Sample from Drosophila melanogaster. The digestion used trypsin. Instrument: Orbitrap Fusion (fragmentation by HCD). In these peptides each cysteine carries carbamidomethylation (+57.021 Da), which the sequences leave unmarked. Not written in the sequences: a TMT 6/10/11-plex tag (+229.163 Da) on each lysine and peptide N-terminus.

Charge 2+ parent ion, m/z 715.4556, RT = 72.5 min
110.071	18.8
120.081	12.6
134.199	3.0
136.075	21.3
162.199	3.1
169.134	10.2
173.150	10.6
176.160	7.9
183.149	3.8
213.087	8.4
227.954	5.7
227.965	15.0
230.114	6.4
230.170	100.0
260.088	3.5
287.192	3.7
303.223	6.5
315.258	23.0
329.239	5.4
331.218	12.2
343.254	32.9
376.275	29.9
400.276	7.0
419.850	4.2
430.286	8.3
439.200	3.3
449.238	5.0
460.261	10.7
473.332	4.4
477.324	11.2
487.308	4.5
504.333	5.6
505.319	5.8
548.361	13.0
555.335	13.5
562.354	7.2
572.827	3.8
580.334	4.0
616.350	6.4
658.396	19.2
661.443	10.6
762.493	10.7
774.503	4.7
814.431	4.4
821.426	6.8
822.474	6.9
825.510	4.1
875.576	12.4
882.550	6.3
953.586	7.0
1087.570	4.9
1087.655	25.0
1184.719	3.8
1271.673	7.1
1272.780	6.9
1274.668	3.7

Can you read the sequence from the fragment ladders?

With m/z 715.4556 and charge 2+, the precursor has a neutral mass of 1428.897 Da.

Starting from water plus a proton (19.018), the y series reads from the C-terminus:
y1 376.275: +357.257 = K(+229.16)
y2 477.324: +101.049 = T
y3 548.361: +71.037 = A
y4 661.443: +113.082 = L/I
y5 762.493: +101.050 = T
y6 875.576: +113.083 = L/I
y8 1087.655: +212.079 = maybe D + P; order not shown
From the final y ion to the full peptide (MH+): 342.25 = L/I with the terminal +229.16

b ions: N-terminus first, starting mass one proton (1.007):
b1 343.254: +342.247 = L/I with the terminal +229.16
b3 555.335: +212.081 = maybe D + P; order not shown
b(n) 882.550: +327.215 = a stretch that the mass alone does not identify
b(n) 953.586: +71.036 = A
Taking water and the last b ion from MH+ leaves 458.31 = maybe K(+229.16) + T; order not shown

Combined: L[gap 212.081]LTLATK. These steps give only the mass of each gap. Read L as L or I.

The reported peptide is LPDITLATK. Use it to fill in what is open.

The gap of 212.081 is PD, calculated 212.080.
Calculated mass 1428.896 Da; observed 1428.897 Da.

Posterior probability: 0.99
Assignments: 230.170 (tag ion) | 315.258 (a_1) | 343.254 (b_1) | 376.275 (y_1) | 477.324 (y_2) | 548.361 (y_3) | 555.335 (b_3) | 661.443 (y_4) | 762.493 (y_5) | 875.576 (y_6) | 882.550 (b_6) | 953.586 (b_7) | 1087.655 (y_8)